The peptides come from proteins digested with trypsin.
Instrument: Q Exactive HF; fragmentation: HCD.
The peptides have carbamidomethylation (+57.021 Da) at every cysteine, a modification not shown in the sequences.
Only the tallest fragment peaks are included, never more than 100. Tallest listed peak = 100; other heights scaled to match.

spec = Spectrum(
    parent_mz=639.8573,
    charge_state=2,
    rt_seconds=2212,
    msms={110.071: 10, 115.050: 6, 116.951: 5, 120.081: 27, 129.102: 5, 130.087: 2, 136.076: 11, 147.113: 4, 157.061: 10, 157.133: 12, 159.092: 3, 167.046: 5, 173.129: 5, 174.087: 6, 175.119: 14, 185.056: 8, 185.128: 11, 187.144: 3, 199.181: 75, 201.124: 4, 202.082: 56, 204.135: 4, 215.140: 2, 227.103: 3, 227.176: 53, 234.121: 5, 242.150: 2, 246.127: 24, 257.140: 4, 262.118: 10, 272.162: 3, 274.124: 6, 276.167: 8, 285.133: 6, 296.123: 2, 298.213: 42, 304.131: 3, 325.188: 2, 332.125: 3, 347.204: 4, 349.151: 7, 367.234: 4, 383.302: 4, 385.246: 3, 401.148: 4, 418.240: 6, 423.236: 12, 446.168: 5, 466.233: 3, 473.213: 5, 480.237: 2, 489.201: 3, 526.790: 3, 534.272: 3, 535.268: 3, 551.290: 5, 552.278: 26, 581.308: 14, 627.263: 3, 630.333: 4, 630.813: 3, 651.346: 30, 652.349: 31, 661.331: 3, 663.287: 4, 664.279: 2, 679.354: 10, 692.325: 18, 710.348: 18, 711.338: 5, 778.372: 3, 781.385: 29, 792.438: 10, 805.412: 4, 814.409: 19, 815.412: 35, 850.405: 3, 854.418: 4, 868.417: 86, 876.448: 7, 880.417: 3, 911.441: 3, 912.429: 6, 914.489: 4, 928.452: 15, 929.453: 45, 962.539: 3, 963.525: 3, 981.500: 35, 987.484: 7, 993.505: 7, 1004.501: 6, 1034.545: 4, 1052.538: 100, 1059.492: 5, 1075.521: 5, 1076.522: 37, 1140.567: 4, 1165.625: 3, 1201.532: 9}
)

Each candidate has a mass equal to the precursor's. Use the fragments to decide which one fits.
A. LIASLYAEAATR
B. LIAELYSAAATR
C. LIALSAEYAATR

LIALSAEYAATR, candidate C. Compare the matched b and y ions: 11 for A, 9 for B and 13 for C.

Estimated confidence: 99%
Fragment ions:
imm(Y): 136.076
internal-IA-CO: 157.133
internal-LS-CO: 173.129
y1: 175.119
internal-IA: 185.128
a2: 199.181
internal-LS: 201.124
b2: 227.176
internal-ALS: 272.162
y2: 276.167
b3: 298.213
y3: 347.204
internal-IALS: 385.246
y4: 418.240
y5: 581.308
y6: 710.348
y7: 781.385
y8-H2O: 850.405
y8: 868.417
y9: 981.500
y10: 1052.538
y11: 1165.625
Likely also present: SNFNYVEFTR (2+, m/z 638.80): b2 202.082, b3 349.151, y3 423.236, y4 552.278, y5 651.346, y6 814.409, y7 928.452, y8 1075.521